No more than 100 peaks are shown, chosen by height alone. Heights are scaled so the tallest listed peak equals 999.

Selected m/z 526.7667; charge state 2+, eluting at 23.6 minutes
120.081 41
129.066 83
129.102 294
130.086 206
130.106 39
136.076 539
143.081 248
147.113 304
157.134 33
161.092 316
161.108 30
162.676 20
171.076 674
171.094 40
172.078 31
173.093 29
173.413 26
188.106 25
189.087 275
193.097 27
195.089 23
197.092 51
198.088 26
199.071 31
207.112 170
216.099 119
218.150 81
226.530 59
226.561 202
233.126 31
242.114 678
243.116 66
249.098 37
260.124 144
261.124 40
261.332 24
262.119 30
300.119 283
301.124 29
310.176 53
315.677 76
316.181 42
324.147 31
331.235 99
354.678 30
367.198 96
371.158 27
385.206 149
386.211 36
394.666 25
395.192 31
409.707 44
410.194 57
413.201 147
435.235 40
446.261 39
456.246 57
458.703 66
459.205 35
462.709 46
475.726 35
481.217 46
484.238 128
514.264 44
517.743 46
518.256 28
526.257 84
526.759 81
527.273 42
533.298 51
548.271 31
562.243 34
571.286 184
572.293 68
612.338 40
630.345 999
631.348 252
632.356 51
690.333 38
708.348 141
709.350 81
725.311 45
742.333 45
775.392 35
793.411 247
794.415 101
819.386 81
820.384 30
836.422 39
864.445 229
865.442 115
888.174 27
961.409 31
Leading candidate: STAYPSDIAK
Confidence in the match: 0.99
Mods: none
Calculated monoisotopic mass: 1051.5186 Da
Precursor mass error: +0.2 ppm
Cleavages seen: 8 of 9
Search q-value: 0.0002
Matched peaks:
- y1-H2O, 129.102
- y1-NH3, 130.086
- y1-H2O isotope, 130.106
- imm. Y, 136.076
- y1, 147.113
- a2, 161.092
- b2-H2O, 171.076
- b2-H2O isotope, 172.078
- int. TA, 173.093
- b2, 189.087
- y2, 218.150
- b3-H2O, 242.114
- b3-H2O isotope, 243.116
- b3, 260.124
- int. YP, 261.124
- int. PSD, 300.119
- int. PSD isotope, 301.124
- y6++, 315.677
- y6++ isotope, 316.181
- y3, 331.235
- int. PSDI, 413.201
- y4, 446.261
- int. PSDIA, 484.238
- p-NH3++, 518.256
- y5, 533.298
- y6-H2O, 612.338
- y6, 630.345
- y6 isotope, 631.348
- y6 2nd isotope, 632.356
- y7-H2O, 775.392
- y7, 793.411
- y7 isotope, 794.415
- y8, 864.445
- y8 isotope, 865.442

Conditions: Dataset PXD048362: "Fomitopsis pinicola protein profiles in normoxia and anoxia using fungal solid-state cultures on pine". This one is from Fomitopsis pinicola. Proteolysis was carried out with trypsin. Instrument: Orbitrap Exploris 480.